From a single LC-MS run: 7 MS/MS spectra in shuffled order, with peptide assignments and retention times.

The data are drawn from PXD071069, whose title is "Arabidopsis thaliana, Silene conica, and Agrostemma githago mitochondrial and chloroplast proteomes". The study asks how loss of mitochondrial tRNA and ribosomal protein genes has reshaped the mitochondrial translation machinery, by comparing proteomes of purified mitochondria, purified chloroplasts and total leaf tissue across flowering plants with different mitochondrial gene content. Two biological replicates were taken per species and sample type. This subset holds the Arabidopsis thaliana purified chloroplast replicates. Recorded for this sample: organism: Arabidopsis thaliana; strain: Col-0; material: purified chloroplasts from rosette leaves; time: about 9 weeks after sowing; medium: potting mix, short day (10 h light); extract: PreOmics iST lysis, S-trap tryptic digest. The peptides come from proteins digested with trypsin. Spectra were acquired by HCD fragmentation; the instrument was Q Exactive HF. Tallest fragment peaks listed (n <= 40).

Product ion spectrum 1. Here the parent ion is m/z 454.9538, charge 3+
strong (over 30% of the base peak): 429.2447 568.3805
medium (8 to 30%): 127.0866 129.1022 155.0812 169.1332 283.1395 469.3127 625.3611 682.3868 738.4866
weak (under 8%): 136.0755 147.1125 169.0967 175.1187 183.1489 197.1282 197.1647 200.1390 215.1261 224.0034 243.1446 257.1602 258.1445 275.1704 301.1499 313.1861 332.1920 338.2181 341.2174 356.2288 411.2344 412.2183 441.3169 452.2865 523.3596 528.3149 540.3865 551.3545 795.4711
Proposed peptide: KNILVIGPVPGQK
How sure: secure, 99%
Explained peaks: 429.2447 y(4) | 568.3805 b(5) | 682.3868 y(7) | 283.1395 internal PGQ | 469.3127 b(4) | 169.1332 internal PV-28 | 155.0812 internal GP | 625.3611 y(6) | 129.1022 y(1)-18 | 738.4866 b(7) | 127.0866 internal GP-28 | 540.3865 a(5) | 313.1861 y(6)^2 | 356.2288 b(3) | 332.1920 y(3) | 197.1282 internal PV | 795.4711 y(8) | 147.1125 y(1) | 411.2344 y(4)-18 | 341.2174 internal NIL | 551.3545 b(5)-17 | 528.3149 y(5) | 215.1261 y(4)^2 | 452.2865 b(4)-17 | 412.2183 y(4)-17 | 257.1602 y(2)-18 | 441.3169 a(4) | 243.1446 b(2) | 258.1445 y(2)-17 | 275.1704 y(2) | 338.2181 b(3)-18
RT: 81.3 min

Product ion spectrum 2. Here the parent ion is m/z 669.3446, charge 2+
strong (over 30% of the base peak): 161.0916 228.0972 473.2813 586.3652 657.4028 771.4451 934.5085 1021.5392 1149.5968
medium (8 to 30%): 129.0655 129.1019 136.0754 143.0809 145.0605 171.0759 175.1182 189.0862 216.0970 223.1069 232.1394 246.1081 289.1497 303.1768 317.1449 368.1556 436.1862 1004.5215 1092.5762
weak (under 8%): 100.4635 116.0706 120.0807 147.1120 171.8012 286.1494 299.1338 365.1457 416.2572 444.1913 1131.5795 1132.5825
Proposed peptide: TSGASYNALGLAGR
How sure: secure, 99%
Explained peaks: 771.4451 y(8) | 1021.5392 y(10) | 473.2813 y(5) | 228.0972 b(3)-18 | 586.3652 y(6) | 934.5085 y(9) | 657.4028 y(7) | 1149.5968 y(12) | 161.0916 a(2) | 303.1768 y(3) | 246.1081 b(3) | 189.0862 b(2) | 136.0754 imm. Y | 171.0759 b(2)-18 | 289.1497 a(4) | 1092.5762 y(11) | 175.1182 y(1) | 216.0970 internal SGA | 232.1394 y(2) | 317.1449 b(4) | 145.0605 internal SG | 1004.5215 y(10)-17 | 129.0655 internal GA | 1132.5825 y(12)-18 13C | 286.1494 y(3)-17 | 299.1338 b(4)-18 | 1131.5795 y(12)-18 | 365.1457 internal SYN | 416.2572 y(4)
RT: 60.0 min

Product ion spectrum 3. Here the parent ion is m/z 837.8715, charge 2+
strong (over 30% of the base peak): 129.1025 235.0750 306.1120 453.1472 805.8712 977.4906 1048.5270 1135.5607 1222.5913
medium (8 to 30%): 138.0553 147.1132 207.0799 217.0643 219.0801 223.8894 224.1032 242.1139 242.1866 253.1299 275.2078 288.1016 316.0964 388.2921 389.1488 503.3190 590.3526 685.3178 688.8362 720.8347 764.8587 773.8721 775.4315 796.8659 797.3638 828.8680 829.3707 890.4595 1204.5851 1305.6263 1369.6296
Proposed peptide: M(+15.99)SAM(+15.99)SSASDNASDLKK
How sure: secure, 99%
Explained peaks: 235.0750 b(2) | 1222.5913 y(12) | 306.1120 b(3) | 805.8712 precursor-64^2 | 977.4906 y(9) | 1048.5270 y(10) | 1135.5607 y(11) | 129.1025 y(1)-18 | 453.1472 b(4) | 275.2078 y(2) | 775.4315 y(7) | 890.4595 y(8) | 388.2921 y(3) | 1369.6296 y(13) | 288.1016 b(3)-18 | 1305.6263 y(13)-64 | 590.3526 y(5) | 207.0799 a(2) | 147.1132 y(1) | 389.1488 b(4)-64 | 720.8347 y(14)^2 | 829.3707 precursor-18^2 13C | 1204.5851 y(12)-18 | 688.8362 y(14)-64^2 | 217.0643 b(2)-18 | 242.1139 b(3)-64 | 685.3178 y(13)^2 | 828.8680 precursor-18^2 | 242.1866 internal LK | 503.3190 y(4) | 219.0801 internal AM(+15.99)
RT: 9.6 min

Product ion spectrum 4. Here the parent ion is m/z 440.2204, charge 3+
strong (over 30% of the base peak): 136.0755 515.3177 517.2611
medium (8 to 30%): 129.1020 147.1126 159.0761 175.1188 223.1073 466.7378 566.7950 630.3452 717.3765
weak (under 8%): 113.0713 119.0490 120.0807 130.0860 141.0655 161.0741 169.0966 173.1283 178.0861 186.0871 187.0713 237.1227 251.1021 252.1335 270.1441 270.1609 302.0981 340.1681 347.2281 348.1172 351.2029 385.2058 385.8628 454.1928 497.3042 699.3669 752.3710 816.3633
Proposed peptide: DAVTYTEHARR
How sure: secure, 99%
Explained peaks: 136.0755 imm. Y | 517.2611 y(8)^2 | 159.0761 a(2) | 566.7950 y(9)^2 | 175.1188 y(1) | 466.7378 y(7)^2 | 187.0713 b(2) | 752.3710 y(6)-17 | 270.1609 y(4)^2 | 385.2058 y(6)^2
RT: 15.2 min

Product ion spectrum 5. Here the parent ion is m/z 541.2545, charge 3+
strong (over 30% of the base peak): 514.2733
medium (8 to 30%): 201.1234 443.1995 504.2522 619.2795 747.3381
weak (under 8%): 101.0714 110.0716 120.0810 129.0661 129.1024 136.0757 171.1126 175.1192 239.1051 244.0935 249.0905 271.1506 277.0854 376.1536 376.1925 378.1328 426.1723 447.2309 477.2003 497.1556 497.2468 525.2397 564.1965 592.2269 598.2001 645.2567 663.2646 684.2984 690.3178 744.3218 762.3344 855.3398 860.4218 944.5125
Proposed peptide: TM(+15.99)EVDAVIGADGANSR
How sure: secure, 99%
Explained peaks: 747.3381 y(8) | 504.2522 y(5) | 619.2795 y(6) | 663.2646 b(6) | 690.3178 y(7) | 762.3344 b(7) | 860.4218 y(9) | 378.1328 b(3) | 249.0905 b(2) | 645.2567 b(6)-18 | 175.1192 y(1) | 477.2003 b(4) | 592.2269 b(5) | 376.1925 y(3) | 447.2309 y(4) | 244.0935 internal GAD | 376.1536 internal M(+15.99)EV | 744.3218 b(7)-18
RT: 46.4 min

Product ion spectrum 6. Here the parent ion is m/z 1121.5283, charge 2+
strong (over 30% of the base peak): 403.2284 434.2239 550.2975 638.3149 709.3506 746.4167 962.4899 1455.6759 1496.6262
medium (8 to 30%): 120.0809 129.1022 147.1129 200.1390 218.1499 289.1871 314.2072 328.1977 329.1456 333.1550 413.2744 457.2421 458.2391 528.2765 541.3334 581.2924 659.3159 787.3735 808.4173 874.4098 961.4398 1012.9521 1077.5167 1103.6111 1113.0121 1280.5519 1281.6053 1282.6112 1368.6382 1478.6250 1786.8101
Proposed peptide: KAQEAMQSSGFDSEPVFNAAK
How sure: secure, 99%
Explained peaks: 746.4167 y(7) | 550.2975 y(5) | 403.2284 y(4) | 1455.6759 y(14) | 1496.6262 b(14) | 962.4899 y(9) | 289.1871 y(3) | 787.3735 b(7) | 528.2765 b(5) | 129.1022 y(1)-18 | 659.3159 b(6) | 1113.0121 precursor-17^2 | 1368.6382 y(13) | 218.1499 y(2) | 1280.5519 b(12) | 458.2391 internal PVFN | 329.1456 internal AQE | 1282.6112 y(12) 13C | 1281.6053 y(12) | 147.1129 y(1) | 961.4398 b(9) | 1077.5167 y(10) | 200.1390 b(2) | 328.1977 b(3) | 120.0809 imm. F | 1012.9521 b(19)^2 | 1478.6250 b(14)-18 | 457.2421 b(4) | 874.4098 b(8) | 333.1550 internal FNA
RT: 76.9 min

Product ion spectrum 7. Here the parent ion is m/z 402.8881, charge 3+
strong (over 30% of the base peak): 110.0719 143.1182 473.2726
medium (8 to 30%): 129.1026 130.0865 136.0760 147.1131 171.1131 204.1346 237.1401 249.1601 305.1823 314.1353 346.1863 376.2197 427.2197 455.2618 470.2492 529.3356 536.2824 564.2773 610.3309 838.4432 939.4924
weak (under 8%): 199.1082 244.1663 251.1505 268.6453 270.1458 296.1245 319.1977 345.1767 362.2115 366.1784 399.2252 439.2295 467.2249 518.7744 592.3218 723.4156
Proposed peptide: GIPTDLHPATGK
How sure: secure, 99%
Explained peaks: 143.1182 a(2) | 473.2726 y(5) | 110.0719 imm. H | 171.1131 b(2) | 237.1401 y(5)^2 | 129.1026 y(1)-18 | 314.1353 internal PTD | 305.1823 y(3) | 346.1863 y(10)^3 | 470.2492 y(9)^2 | 564.2773 internal PTDLH | 939.4924 y(9) | 204.1346 y(2) | 147.1131 y(1) | 376.2197 y(4) | 130.0865 y(1)-17 | 838.4432 y(8) | 427.2197 internal IPTD | 455.2618 y(5)-18 | 610.3309 y(6) | 251.1505 internal LH | 518.7744 y(10)^2 | 467.2249 internal TDLH | 199.1082 internal PT | 296.1245 internal PTD-18 | 366.1784 internal DLH | 362.2115 y(7)^2 | 270.1458 internal PAT | 723.4156 y(7) | 592.3218 y(6)-18
RT: 38.8 min